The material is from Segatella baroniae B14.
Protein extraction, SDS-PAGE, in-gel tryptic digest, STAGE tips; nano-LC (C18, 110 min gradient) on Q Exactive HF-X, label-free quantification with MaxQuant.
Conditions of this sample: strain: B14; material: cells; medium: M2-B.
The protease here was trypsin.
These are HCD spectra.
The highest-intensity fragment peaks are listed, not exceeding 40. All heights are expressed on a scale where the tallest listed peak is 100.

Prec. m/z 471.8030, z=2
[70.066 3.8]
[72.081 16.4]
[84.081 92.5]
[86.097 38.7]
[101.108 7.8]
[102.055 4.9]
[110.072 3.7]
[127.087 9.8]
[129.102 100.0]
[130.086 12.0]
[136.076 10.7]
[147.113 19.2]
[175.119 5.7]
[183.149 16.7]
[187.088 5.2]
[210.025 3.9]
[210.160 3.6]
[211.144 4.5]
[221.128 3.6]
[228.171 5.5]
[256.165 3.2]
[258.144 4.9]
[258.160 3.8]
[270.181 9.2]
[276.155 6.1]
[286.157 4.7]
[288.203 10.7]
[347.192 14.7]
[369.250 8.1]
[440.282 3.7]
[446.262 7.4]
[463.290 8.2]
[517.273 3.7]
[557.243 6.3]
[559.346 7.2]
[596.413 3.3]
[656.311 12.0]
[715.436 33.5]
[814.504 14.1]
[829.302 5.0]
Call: KVGVLVAEK
Assignment confidence: very strong, 99%
Alternative assignments: none
Modifications: none
Calculated mass: 941.5910 Da
Precursor mass error: +0.5 ppm
Cleavages seen: 7 of 8
Species: Segatella baroniae
Order not fixed by the main ion series: G3-V4
Peak annotations:
ion	m/z
y1	147.113
y2	276.155
y3	347.192
y4	446.262
y5	559.346
y7	715.436
y8	814.504
b2	228.171
b6	596.413
y1-H2O	129.102
y1-NH3	130.086
y2-H2O	258.144
b2-H2O	210.160
b2-NH3	211.144
a1	101.108
prec-NH3^2	463.290
internal-VGV	256.165
internal-GVL	270.181
internal-VGVL	369.250
V immonium	72.081
K-NH3 immonium	84.081
L/I immonium	86.097
E immonium	102.055